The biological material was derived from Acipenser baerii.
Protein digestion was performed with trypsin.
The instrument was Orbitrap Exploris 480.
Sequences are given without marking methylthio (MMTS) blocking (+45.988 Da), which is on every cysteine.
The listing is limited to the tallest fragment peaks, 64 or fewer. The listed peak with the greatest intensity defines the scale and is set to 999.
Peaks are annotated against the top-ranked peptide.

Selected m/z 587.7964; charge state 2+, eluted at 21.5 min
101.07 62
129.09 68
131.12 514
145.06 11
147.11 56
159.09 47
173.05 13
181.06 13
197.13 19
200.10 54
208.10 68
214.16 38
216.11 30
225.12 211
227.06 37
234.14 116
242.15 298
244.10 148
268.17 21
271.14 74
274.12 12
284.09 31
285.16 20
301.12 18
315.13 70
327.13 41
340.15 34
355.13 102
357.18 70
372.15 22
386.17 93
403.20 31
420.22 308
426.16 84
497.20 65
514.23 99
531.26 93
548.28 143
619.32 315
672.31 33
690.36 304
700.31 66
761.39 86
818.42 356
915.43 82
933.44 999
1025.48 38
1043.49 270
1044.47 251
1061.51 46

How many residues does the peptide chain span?
The peptide has 11 residues.

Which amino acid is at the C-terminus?
Residue: lysine (K).

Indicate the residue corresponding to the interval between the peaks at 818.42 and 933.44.
The residue mass of aspartate (D) is 115.03, which matches the gap of 115.02.

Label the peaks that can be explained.
y1 +K (147.11); y2 +S (234.14); y3 +W (420.22); y4 +Q (548.28); y5 +A (619.32); y6 +A (690.36); y7 +A (761.39); y8 +G (818.42); y9 +D (933.44); y10 +Q (1061.51); y10^2+ (531.26); b2 +LQ (242.15); b3 +D (357.18); y3-NH3 (403.20); y9-H2O (915.43); y10-H2O (1043.49); y10-NH3 (1044.47); b2-NH3 (225.12); b3-NH3 (340.15); a2 (214.16); int. DG-CO (145.06); int. DG (173.05); int. AQ (200.10); int. AAQ (271.14); int. WS (274.12); int. QDG (301.12); int. QDGA (372.15); immonium Q (101.07); immonium W (159.09)

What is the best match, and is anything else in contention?
1. LQDGAAAQWSK	0.99

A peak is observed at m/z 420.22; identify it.
m/z 420.22 is y3: the last 3 residues (WSK), charge 1+.

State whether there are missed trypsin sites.
No.

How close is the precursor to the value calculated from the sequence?
Compared with the calculated m/z (587.7962), the error amounts to +0.3 ppm.